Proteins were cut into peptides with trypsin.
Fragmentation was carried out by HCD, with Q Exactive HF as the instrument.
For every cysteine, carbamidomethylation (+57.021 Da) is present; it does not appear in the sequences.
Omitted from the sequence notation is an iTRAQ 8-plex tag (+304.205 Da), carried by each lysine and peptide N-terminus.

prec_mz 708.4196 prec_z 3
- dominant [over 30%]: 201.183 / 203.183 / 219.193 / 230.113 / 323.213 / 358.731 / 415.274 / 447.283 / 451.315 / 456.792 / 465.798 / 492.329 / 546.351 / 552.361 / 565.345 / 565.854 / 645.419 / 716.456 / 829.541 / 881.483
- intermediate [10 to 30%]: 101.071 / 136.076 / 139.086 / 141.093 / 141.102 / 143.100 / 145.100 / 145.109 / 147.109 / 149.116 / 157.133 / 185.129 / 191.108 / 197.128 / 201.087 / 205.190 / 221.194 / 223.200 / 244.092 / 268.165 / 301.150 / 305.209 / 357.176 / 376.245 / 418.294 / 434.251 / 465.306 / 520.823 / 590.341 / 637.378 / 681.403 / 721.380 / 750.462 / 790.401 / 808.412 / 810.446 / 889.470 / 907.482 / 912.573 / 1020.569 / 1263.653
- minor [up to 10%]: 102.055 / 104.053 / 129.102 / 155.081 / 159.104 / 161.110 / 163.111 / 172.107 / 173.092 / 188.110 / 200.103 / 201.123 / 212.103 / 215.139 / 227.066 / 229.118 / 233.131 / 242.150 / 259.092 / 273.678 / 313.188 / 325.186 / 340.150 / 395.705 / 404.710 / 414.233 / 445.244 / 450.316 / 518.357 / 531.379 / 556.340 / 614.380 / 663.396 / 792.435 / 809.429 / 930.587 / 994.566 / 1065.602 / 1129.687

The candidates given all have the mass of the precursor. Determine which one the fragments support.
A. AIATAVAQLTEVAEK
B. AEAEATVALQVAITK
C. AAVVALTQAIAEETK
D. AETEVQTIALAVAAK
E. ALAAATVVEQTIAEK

C, that is, AAVVALTQAIAEETK. Matched b and y fragment ions: 3 for A, 3 for B, 15 for C, 3 for D and 2 for E.

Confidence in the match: 99%
Matched peaks: 101.071 [immonium Q]; 102.055 [immonium E]; 301.150 [internal-TQA]; 305.209 [tag ion]; 376.245 [b1]; 414.233 [internal-ALTQ]; 447.283 [b2]; 451.315 [y1]; 518.357 [a3]; 546.351 [b3]; 552.361 [y2]; 645.419 [b4]; 663.396 [y3-H2O]; 681.403 [y3]; 716.456 [b5]; 792.435 [y4-H2O]; 810.446 [y4]; 829.541 [b6]; 881.483 [y5]; 912.573 [b7-H2O]; 930.587 [b7]; 994.566 [y6]; 1065.602 [y7]; 1129.687 [b9]